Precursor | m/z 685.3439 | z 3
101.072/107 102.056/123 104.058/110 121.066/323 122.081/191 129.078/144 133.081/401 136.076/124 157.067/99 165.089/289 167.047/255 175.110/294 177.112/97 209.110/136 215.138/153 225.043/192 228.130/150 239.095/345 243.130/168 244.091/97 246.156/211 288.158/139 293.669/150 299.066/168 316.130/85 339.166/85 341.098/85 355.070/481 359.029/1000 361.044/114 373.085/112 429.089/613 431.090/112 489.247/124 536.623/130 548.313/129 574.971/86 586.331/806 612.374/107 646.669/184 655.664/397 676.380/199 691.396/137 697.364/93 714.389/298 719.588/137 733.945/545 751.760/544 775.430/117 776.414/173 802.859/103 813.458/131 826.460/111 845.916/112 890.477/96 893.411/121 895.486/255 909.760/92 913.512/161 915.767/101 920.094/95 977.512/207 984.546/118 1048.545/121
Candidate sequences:
  LEYAGVMELASDVQLM[+15.9949]LR [likely]
Precursor neutral mass: 2053.010 Da
Ions assigned: [(548.313, "y4"), (676.380, "y5 +Q"), (890.477, "y7 +DV"), (977.512, "y8 +S"), (1048.545, "y9 +A"), (243.130, "b2 +LE"), (893.411, "b8"), (913.512, "y8-CH4SO"), (984.546, "y9-CH4SO"), (215.138, "a2"), (101.072, "imm Q"), (102.056, "imm E"), (136.076, "imm Y")]

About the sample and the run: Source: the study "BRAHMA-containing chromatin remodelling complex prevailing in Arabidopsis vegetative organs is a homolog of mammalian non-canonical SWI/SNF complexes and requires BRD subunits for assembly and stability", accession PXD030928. The sample analysed here came from Arabidopsis thaliana. Conditions of this sample: strain: Col-0; extract: GFP-Trap immunoprecipitate, on-bead tryptic digest. The proteins underwent trypsin digestion. Mass spectrometer: Orbitrap Exploris 480.